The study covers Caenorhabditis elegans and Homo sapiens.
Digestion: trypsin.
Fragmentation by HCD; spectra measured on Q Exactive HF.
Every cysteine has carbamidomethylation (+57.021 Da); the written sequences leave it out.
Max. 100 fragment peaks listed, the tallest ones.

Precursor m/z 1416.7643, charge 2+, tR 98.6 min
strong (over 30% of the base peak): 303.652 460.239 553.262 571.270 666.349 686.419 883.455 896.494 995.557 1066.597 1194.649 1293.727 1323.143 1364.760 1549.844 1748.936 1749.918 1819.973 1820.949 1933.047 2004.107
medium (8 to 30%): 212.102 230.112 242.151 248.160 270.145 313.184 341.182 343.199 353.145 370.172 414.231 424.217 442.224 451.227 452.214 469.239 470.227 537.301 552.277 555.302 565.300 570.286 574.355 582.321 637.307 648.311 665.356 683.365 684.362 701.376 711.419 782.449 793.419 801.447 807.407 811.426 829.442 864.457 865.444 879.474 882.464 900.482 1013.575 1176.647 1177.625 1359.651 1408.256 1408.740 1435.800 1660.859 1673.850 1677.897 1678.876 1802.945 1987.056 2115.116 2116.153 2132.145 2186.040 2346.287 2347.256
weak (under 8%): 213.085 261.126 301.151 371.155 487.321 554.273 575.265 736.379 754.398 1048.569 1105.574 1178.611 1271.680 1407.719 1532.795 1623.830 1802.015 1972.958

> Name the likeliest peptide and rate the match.
- QTASVTLQAIAAQNAAVQAVNAHSNILK (0.99)

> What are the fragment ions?
y_4	487.321
y_5	574.355
y_6	711.419
y_7	782.449
y_8	896.494
y_9	995.557
y_10	1066.597
y_11	1194.649
y_12	1293.727
y_13	1364.760
y_14	1435.800
y_15	1549.844
y_16	1677.897
y_17	1748.936
y_18	1819.973
y_19	1933.047
y_20	2004.107
y_21	2132.145
y_23	2346.287
b_2	230.112
b_3	301.151
b_7	701.376
b_8	829.442
b_9	900.482
y_8-17	879.474
y_11-18	1176.647
y_11-17	1177.625
y_15-17	1532.795
y_16-17	1660.859
y_18-17	1802.945
y_20-17	1987.056
y_21-17	2115.116
b_2-18	212.102
b_2-17	213.085
b_4-18	370.172
b_4-17	371.155
b_5-18	469.239
b_5-17	470.227
b_6-18	570.286
b_6-17	571.270
b_7-18	683.365
b_7-17	684.362
b_8-18	811.426
b_9-18	882.464
b_9-17	883.455
b_18-17	1749.918
b_19-17	1820.949
a_8	801.447
prec-17^2	1408.256
int(LQ)	242.151
int(LQA)	313.184
int(TLQ)	343.199
int(TLQA)	414.231